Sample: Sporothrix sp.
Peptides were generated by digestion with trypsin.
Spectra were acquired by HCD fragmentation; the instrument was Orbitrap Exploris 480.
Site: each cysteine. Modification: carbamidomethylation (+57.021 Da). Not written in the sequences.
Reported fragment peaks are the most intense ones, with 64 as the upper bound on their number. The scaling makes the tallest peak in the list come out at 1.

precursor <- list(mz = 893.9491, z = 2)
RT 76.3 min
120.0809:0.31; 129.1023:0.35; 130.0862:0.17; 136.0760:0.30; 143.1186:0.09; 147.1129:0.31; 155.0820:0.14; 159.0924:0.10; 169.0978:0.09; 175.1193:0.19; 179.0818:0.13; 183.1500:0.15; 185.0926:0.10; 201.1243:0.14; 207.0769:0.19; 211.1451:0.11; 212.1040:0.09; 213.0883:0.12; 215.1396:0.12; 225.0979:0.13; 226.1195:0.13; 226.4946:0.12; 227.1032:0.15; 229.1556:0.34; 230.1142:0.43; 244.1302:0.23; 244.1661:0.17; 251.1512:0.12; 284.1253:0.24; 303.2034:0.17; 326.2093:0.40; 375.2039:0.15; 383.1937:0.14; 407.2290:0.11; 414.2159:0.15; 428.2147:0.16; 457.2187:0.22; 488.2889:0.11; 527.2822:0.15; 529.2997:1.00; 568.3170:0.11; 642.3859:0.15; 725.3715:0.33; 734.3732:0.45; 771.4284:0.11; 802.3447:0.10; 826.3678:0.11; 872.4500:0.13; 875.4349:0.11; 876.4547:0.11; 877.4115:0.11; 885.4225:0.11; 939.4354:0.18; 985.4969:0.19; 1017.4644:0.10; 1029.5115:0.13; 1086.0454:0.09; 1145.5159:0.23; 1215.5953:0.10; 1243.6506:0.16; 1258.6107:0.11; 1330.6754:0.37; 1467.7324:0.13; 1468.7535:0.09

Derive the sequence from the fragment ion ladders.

Precursor record: m/z 893.9491 | charge 2+ | neutral mass 1785.884 Da.

y series, C-terminal residue first, counted from water plus a proton (19.018):
y1 147.1129: +128.0951 = K
y? 303.2034: +156.0905 = possibly R, or G + V (order not shown)
y? 529.2997: +226.0963 = possibly E + P (order not shown)
y? 642.3859: +113.0862 = L/I
y? 771.4284: +129.0425 = E
y? 1243.6506: +472.2222 = a stretch of undetermined residues
y? 1330.6754: +87.0248 = S
y? 1467.7324: +137.0570 = H
From the last y ion to the whole peptide (MH+): 319.16 = possibly R + Y (order not shown)

b ladder, starting at 1.007 for a proton, read from the N-terminus:
b1 207.0769: +206.0696 = Y with the terminal +43.01
b3 457.2187: +250.1418 = possibly H + L/I (order not shown)
b? 802.3447: +345.1260 = a stretch of undetermined residues
b? 1145.5159: +343.1712 = a stretch of undetermined residues
b? 1258.6107: +113.0948 = L/I

Given the precursor mass, the b ion at 207.0769 and the y ion at 1467.7324 break bonds that are 113.09 apart: L/I
Given the precursor mass, the b ion at 802.3447 and the y ion at 1243.6506 break bonds that are 258.10 apart: maybe E + E
Given the precursor mass, the b ion at 802.3447 and the y ion at 771.4284 break bonds that are 214.13 apart: possibly L/I + T (order not shown)

These steps get as far as (+43.01)-YLHS<258.10><214.13>EL<226.0963><156.0905>K, leaving the gaps open. Read L as L or I.

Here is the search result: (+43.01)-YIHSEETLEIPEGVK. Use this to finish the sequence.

- EE: calculated 258.085, observed 258.10
- TL: calculated 214.132, observed 214.13
- PE: calculated 226.095, observed 226.0963
- GV: calculated 156.090, observed 156.0905
Whole peptide: calculated 1785.878 Da, measured 1785.884.

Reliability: highly likely
Fragment ions: 529.30 (y5) | 734.37 (y13++) | 1330.68 (y12) | 129.10 (y1-H2O) | 229.16 (y2-NH3) | 725.37 (y13-H2O++) | 147.11 (y1) | 136.08 (imm(Y)) | 284.13 (internal PEG) | 1145.52 (b9) | 457.22 (b3) | 207.08 (b1) | 130.09 (y1-NH3) | 303.20 (y3) | 1243.65 (y11) | 642.39 (y6) | 227.10 (internal PE) | 183.15 (internal IP-CO) | 383.19 (internal PEGV) | 225.10 (internal HS) | 1467.73 (y13) | 179.08 (a1) | 251.15 (internal IH) | 215.14 (internal TL) | 211.15 (internal IP) | 1258.61 (b10) | 771.43 (y7) | 802.34 (b6)